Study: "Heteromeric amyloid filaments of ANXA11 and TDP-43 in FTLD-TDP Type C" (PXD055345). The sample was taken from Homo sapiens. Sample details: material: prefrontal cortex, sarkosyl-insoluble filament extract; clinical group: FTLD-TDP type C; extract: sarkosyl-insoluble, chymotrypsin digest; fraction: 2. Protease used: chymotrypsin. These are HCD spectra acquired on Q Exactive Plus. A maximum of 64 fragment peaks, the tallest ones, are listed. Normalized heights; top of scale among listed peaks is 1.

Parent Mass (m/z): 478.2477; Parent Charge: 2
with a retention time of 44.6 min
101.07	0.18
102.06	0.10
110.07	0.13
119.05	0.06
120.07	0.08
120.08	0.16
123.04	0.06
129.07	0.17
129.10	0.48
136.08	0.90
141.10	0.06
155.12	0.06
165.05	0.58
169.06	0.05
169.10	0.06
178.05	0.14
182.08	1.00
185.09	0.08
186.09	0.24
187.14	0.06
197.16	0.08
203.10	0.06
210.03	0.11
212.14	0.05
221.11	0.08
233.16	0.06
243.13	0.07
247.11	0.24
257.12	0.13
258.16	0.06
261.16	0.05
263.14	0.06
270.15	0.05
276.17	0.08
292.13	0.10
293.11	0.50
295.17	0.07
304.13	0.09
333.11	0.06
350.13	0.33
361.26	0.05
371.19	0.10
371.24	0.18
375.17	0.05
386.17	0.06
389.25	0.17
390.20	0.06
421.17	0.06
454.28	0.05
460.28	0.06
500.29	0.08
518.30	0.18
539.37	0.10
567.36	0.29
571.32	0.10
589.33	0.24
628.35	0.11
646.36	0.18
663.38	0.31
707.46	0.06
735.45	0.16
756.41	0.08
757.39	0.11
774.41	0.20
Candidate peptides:
#1 KFIEAGQY (confidence 99%)
Theoretical neutral mass: 954.4811 Da; Precursor error: -0.2 ppm; Bond coverage: 6 of 7; Termini: one end was not made by the enzyme
What each peak is:
101.07	0.18 immonium Q
102.06	0.10 immonium E
110.07	0.13 ?
119.05	0.06 ?
120.07	0.08 ?
120.08	0.16 immonium F
123.04	0.06 ?
129.07	0.17 internal AG
129.10	0.48 ?
136.08	0.90 immonium Y
141.10	0.06 ?
155.12	0.06 ?
165.05	0.58 ?
169.06	0.05 ?
169.10	0.06 ?
178.05	0.14 ?
182.08	1.00 y1
185.09	0.08 ?
186.09	0.24 internal GQ
187.14	0.06 ?
197.16	0.08 ?
203.10	0.06 ?
210.03	0.11 ?
212.14	0.05 ?
221.11	0.08 ?
233.16	0.06 internal FI-CO
243.13	0.07 internal IE
247.11	0.24 ?
257.12	0.13 internal AGQ
258.16	0.06 b2-H2O
261.16	0.05 internal FI
263.14	0.06 ?
270.15	0.05 ?
276.17	0.08 b2
292.13	0.10 y2-H2O
293.11	0.50 y2-NH3
295.17	0.07 b5++
304.13	0.09 ?
333.11	0.06 ?
350.13	0.33 y3-NH3
361.26	0.05 a3
371.19	0.10 internal IEAG
371.24	0.18 b3-H2O
375.17	0.05 ?
386.17	0.06 internal EAGQ
389.25	0.17 b3
390.20	0.06 internal FIE
421.17	0.06 y4-NH3
454.28	0.05 ?
460.28	0.06 ?
500.29	0.08 b4-H2O
518.30	0.18 b4
539.37	0.10 ?
567.36	0.29 ?
571.32	0.10 b5-H2O
589.33	0.24 b5
628.35	0.11 b6-H2O
646.36	0.18 b6
663.38	0.31 ?
707.46	0.06 ?
735.45	0.16 ?
756.41	0.08 b7-H2O
757.39	0.11 b7-NH3
774.41	0.20 b7